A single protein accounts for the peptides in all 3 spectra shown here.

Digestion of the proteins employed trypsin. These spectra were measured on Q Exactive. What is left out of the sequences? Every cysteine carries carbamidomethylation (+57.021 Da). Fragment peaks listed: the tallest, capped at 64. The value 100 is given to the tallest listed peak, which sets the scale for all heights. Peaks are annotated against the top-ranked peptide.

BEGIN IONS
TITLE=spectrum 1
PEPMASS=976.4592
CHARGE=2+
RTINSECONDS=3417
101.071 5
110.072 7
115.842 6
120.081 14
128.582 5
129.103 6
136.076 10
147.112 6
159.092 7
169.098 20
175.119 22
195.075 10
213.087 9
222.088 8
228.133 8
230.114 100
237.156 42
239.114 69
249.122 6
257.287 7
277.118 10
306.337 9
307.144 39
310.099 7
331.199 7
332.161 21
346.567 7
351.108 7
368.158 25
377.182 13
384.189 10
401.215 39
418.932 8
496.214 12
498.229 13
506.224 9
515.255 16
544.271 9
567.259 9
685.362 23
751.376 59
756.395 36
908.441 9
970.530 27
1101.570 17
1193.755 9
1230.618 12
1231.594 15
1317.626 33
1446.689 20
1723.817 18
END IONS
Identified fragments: y1 +R at 175.119 | y3 +PE at 401.215 | y4 +N at 515.255 | y6 +GI at 685.362 | y7 +A at 756.395 | y9 +TL at 970.530 | y10 +M at 1101.570 | y11 +E at 1230.618 | y13 +ES at 1446.689 | b2 +TQ at 230.114 | b3 +F at 377.182 | b4 +E at 506.224 | y3-NH3 at 384.189 | y4-NH3 at 498.229 | b2-NH3 at 213.087 | internal-IN at 228.133 | internal-FE-CO at 249.122 | internal-FE at 277.118 | imm(Q) at 101.071 | imm(F) at 120.081
Top hit: TQFEESEMTLAGINPER (confidence 0.99)

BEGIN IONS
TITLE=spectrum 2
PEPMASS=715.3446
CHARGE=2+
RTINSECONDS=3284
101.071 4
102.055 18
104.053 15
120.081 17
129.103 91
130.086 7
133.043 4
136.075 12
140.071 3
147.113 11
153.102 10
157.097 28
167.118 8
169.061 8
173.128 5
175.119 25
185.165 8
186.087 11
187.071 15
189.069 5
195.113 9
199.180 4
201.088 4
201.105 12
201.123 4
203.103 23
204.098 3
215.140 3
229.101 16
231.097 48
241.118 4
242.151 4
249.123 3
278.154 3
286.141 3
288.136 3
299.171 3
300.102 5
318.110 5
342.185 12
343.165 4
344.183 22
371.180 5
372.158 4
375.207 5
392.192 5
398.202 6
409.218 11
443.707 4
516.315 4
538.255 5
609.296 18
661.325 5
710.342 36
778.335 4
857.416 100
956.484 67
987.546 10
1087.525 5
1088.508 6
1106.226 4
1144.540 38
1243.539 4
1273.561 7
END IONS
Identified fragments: y1 +R at 175.119 | y3 +YA at 409.218 | y4 +E at 538.255 | y5 +A at 609.296 | y6 +T at 710.342 | y7 +F at 857.416 | y8 +V at 956.484 | y9 +M at 1087.525 | y10 +G at 1144.540 | b2 +GV at 157.097 | b3 +E at 286.141 | b4 +G at 343.165 | y3-NH3 at 392.192 | a2 at 129.103 | internal-EG-H2O at 169.061 | internal-EG at 187.071 | internal-GM at 189.069 | internal-AE at 201.088 | internal-FT at 249.123 | internal-GMV at 288.136 | internal-EGM-H2O at 300.102 | internal-EGM at 318.110 | imm(E) at 102.055 | imm(M) at 104.053 | imm(F) at 120.081 | imm(Y) at 136.075
Top hit: GVEGMVFTAEYAR (confidence 0.99)

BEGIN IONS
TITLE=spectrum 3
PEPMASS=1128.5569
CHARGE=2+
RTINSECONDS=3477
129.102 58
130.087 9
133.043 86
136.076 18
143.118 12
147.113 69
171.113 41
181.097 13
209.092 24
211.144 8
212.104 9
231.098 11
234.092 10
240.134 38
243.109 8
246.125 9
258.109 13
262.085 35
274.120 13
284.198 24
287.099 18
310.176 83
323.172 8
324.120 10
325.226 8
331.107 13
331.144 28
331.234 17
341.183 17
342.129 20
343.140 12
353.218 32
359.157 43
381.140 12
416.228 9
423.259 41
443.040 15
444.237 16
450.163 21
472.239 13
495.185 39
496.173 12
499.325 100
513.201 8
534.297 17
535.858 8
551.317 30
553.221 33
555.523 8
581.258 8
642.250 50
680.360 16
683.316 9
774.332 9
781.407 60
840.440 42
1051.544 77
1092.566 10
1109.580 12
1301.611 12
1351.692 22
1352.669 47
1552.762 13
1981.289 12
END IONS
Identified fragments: y1 +K at 147.113 | y2 +Y at 310.176 | y3 +I at 423.259 | y4 +Q at 551.317 | y5 +E at 680.360 | y6 +T at 781.407 | y9 +NTL at 1109.580 | y11 +NQ at 1351.692 | b2 +LG at 171.113 | b3 +L at 284.198 | y1-H2O at 129.102 | y1-NH3 at 130.087 | y4-NH3 at 534.297 | y9-NH3 at 1092.566 | b7-H2O at 774.332 | a2 at 143.118 | internal-GLC at 331.144 | internal-TEQ at 359.157 | internal-LTEQ at 472.239 | imm(C(cam)) at 133.043 | imm(Y) at 136.076
Top hit: LGLCTCSINQNTLTEQIYK (confidence 0.99)
Probable co-eluting peptide: EPDGNFPTVSYPNPEDPAALK (2+), giving y3 at 331.234 | b3 at 342.129 | y5 at 499.325 | y8 at 840.440 | y10 at 1051.544

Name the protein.
CTP synthase (pyrG, A0A0B7GX09, Treponema phagedenis).

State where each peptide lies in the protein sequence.
GVEGMVFTAEYAR (361-373), LGLCTCSINQNTLTEQIYK (434-452), TQFEESEMTLAGINPER (472-488).

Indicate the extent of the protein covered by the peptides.
49/535 residues (9%).